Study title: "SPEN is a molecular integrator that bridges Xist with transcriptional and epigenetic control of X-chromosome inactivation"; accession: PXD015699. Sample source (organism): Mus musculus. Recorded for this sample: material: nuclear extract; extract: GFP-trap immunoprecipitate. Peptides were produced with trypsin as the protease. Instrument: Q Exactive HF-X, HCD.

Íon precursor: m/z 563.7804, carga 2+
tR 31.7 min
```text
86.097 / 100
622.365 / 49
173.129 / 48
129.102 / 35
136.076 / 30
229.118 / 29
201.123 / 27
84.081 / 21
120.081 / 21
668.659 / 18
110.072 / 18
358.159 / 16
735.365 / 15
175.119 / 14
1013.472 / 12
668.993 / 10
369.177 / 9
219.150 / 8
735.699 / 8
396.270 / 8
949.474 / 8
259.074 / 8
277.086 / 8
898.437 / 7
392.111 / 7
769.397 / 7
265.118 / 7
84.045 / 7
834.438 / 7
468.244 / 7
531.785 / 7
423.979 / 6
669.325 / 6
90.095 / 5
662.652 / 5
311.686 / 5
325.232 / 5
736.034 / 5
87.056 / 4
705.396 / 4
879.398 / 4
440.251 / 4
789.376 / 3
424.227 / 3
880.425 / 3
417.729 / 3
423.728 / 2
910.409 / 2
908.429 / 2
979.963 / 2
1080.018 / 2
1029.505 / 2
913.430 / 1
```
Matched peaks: 325.232 -> y3+, 396.270 -> y4+, 622.365 -> y6+, 311.686 -> y6++, 769.397 -> y7+, 898.437 -> y8+, 1013.472 -> y9+, 229.118 -> b2+, 358.159 -> b3+, 880.425 -> y8-H2O+, 949.474 -> y9-CH4SO+, 201.123 -> a2+, 531.785 -> parent-CH4SO++, 259.074 -> internal EM(+15.99)-H2O, 277.086 -> internal EM(+15.99), 369.177 -> internal PEAA, 392.111 -> internal DEM(+15.99), 468.244 -> internal PEAAV, 84.045 -> E-H2O immonium, 86.097 -> L/I immonium
Best match: IDEM(+15.99)PEAAVK(+8.01) - firm
Modifications: oxidation on M4 and a heavy SILAC label on K10; Formula: C41[13C]6H79N9[15N]2O18S; Calculated mass: 1125.5467 Da; Bond coverage: 6 of 9; Protein: Hepatoma-derived growth factor (Hdgf, P51859); Measured neutral mass: 1125.546 Da